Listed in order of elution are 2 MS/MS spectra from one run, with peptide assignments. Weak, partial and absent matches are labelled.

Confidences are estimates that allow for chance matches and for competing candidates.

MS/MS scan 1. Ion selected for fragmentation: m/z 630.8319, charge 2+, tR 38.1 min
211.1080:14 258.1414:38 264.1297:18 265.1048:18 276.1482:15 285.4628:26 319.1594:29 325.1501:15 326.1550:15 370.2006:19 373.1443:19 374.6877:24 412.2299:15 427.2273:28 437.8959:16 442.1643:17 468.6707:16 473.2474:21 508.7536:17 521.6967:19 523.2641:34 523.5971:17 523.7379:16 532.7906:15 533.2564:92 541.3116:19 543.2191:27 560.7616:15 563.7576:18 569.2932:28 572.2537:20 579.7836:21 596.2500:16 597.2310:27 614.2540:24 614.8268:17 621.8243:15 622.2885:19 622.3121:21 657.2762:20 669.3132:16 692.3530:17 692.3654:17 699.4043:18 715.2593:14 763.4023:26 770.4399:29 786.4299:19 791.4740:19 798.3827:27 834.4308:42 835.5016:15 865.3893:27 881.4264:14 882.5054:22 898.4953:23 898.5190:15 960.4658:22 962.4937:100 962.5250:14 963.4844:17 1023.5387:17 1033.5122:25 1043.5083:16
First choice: GAAVQAAILM[Oxidation]GDK, 60%
Labelled peaks:
211.1080 14 unassigned
258.1414 38 unassigned
264.1297 18 unassigned
265.1048 18 unassigned
276.1482 15 unassigned
285.4628 26 unassigned
319.1594 29 y3
325.1501 15 unassigned
326.1550 15 unassigned
370.2006 19 unassigned
373.1443 19 unassigned
374.6877 24 unassigned
412.2299 15 unassigned
427.2273 28 b5
437.8959 16 unassigned
442.1643 17 unassigned
468.6707 16 unassigned
473.2474 21 y9-NH3^2
508.7536 17 unassigned
521.6967 19 unassigned
523.2641 34 unassigned
523.5971 17 unassigned
523.7379 16 unassigned
532.7906 15 unassigned
533.2564 92 unassigned
541.3116 19 unassigned
543.2191 27 unassigned
560.7616 15 unassigned
563.7576 18 unassigned
569.2932 28 b7
572.2537 20 unassigned
579.7836 21 unassigned
596.2500 16 unassigned
597.2310 27 unassigned
614.2540 24 unassigned
614.8268 17 unassigned
621.8243 15 prec-H2O^2
622.2885 19 unassigned
622.3121 21 prec-NH3^2
657.2762 20 unassigned
669.3132 16 unassigned
692.3530 17 unassigned
692.3654 17 y6
699.4043 18 y7-CH4SO
715.2593 14 unassigned
763.4023 26 y7
770.4399 29 y8-CH4SO
786.4299 19 unassigned
791.4740 19 unassigned
798.3827 27 unassigned
834.4308 42 y8
835.5016 15 unassigned
865.3893 27 unassigned
881.4264 14 unassigned
882.5054 22 unassigned
898.4953 23 y9-CH4SO
898.5190 15 unassigned
960.4658 22 unassigned
962.4937 100 y9
962.5250 14 unassigned
963.4844 17 unassigned
1023.5387 17 unassigned
1033.5122 25 unassigned
1043.5083 16 unassigned

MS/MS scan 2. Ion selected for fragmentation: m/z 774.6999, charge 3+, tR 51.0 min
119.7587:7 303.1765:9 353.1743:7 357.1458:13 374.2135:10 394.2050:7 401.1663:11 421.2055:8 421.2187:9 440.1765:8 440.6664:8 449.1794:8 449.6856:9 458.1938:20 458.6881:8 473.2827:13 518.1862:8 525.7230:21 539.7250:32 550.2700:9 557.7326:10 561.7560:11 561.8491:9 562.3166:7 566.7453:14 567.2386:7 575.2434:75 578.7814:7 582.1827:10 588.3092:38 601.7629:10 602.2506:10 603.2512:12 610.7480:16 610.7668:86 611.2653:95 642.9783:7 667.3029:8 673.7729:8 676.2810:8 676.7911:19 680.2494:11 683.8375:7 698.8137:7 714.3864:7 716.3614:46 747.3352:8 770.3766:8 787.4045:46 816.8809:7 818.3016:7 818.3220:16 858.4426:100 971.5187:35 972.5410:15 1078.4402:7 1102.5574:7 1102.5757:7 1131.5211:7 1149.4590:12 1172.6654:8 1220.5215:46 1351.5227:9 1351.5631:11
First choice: [Carbamidomethyl]-ADRDESSPYAAMLAAQDVAQR, 40%; else ADRD[Carbamidomethyl]ESSPYAAMLAAQDVAQR, 15%; else AD[Carbamidomethyl]RDESSPYAAMLAAQDVAQR, 15%; else ADRDE[Carbamidomethyl]SSPYAAMLAAQDVAQR, 5%
Labelled peaks, assuming the first:
119.7587 7 unassigned
303.1765 9 y2
353.1743 7 unassigned
357.1458 13 b6-H2O^2
374.2135 10 y3
394.2050 7 y7^2
401.1663 11 int ESSP
421.2055 8 y8-NH3^2
421.2187 9 unassigned
440.1765 8 unassigned
440.6664 8 unassigned
449.1794 8 unassigned
449.6856 9 b8-NH3^2
458.1938 20 b8^2
458.6881 8 unassigned
473.2827 13 y4
518.1862 8 unassigned
525.7230 21 unassigned
539.7250 32 b9^2
550.2700 9 unassigned
557.7326 10 unassigned
561.7560 11 unassigned
561.8491 9 unassigned
562.3166 7 unassigned
566.7453 14 unassigned
567.2386 7 unassigned
575.2434 75 b10^2
578.7814 7 unassigned
582.1827 10 unassigned
588.3092 38 y5
601.7629 10 b11-H2O^2
602.2506 10 b11-NH3^2
603.2512 12 unassigned
610.7480 16 unassigned
610.7668 86 b11^2
611.2653 95 b11^2 iso1
642.9783 7 unassigned
667.3029 8 unassigned
673.7729 8 unassigned
676.2810 8 b12^2
676.7911 19 unassigned
680.2494 11 unassigned
683.8375 7 unassigned
698.8137 7 unassigned
714.3864 7 unassigned
716.3614 46 y6
747.3352 8 unassigned
770.3766 8 y7-NH3
787.4045 46 y7
816.8809 7 unassigned
818.3016 7 unassigned
818.3220 16 b7
858.4426 100 y8
971.5187 35 y9
972.5410 15 unassigned
1078.4402 7 b9
1102.5574 7 unassigned
1102.5757 7 y10
1131.5211 7 unassigned
1149.4590 12 unassigned
1172.6654 8 unassigned
1220.5215 46 b11
1351.5227 9 unassigned
1351.5631 11 b12

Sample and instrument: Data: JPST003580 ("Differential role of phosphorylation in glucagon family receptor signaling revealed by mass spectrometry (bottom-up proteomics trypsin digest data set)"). Biological source: Homo sapiens. enzyme=trypsin.